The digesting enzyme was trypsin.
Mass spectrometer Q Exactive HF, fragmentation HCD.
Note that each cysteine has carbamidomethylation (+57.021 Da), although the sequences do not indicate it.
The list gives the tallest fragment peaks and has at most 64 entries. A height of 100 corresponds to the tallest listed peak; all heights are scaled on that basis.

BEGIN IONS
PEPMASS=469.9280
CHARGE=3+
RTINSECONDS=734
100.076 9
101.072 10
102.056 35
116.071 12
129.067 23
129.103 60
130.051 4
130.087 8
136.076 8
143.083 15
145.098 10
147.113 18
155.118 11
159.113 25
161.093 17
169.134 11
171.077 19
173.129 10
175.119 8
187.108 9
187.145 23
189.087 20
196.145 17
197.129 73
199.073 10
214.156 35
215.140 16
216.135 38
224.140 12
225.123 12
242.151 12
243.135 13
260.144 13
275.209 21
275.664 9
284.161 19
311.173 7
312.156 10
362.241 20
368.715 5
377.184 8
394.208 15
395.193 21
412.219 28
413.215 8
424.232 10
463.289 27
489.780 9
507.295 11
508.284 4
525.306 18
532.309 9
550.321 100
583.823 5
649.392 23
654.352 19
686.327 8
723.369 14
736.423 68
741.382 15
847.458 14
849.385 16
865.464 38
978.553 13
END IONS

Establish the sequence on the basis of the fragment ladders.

At charge 3+, a precursor m/z of 469.9280 gives a neutral mass of 1406.762 Da.

y series, C-terminal residue first, counted from water plus a proton (19.018):
y1 147.113: +128.095 = K
y2 275.209: +128.096 = K
y3 362.241: +87.032 = S
y4 463.289: +101.048 = T
y5 550.321: +87.032 = S
y6 649.392: +99.071 = V
y7 736.423: +87.031 = S
y8 865.464: +129.041 = E
y9 978.553: +113.089 = L/I
MH+ minus the last y ion: 429.22 = a gap, left open

The steps fix (429.22 Da)LESVSTSKK, where a mass stands for residues that they leave open. Mass does not tell L from I, so L stands for either.

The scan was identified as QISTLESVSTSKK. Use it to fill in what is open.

429.22 = QIST (calculated 429.222)
Whole peptide: calculated 1406.762 Da, measured 1406.762.

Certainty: 0.99
What each peak is: 550.321 y5 | 197.129 int. TL-H2O | 736.423 y7 | 129.103 y1-H2O | 216.135 int. SK | 865.464 y8 | 214.156 a2 | 102.056 imm. E | 412.219 b4-H2O | 463.289 y4 | 159.113 int. SV-CO | 187.145 int. TL-CO | 649.392 y6 | 275.209 y2 | 362.241 y3 | 189.087 int. ST | 654.352 b6-H2O | 171.077 int. ST-H2O | 525.306 b5-H2O | 147.113 y1 | 161.093 int. ST-CO | 215.140 int. TL | 741.382 b7-H2O | 847.458 y8-H2O | 243.135 int. LE | 978.553 y9 | 242.151 b2 | 224.140 b2-H2O | 225.123 b2-NH3 | 101.072 a1 | 312.156 b3-NH3 | 424.232 y8-H2O^2+ | 489.780 y9^2+ | 275.664 y5^2+ | 532.309 y5-H2O | 187.108 int. SV | 130.087 y1-NH3 | 311.173 b3-H2O | 583.823 y11^2+ | 368.715 y7^2+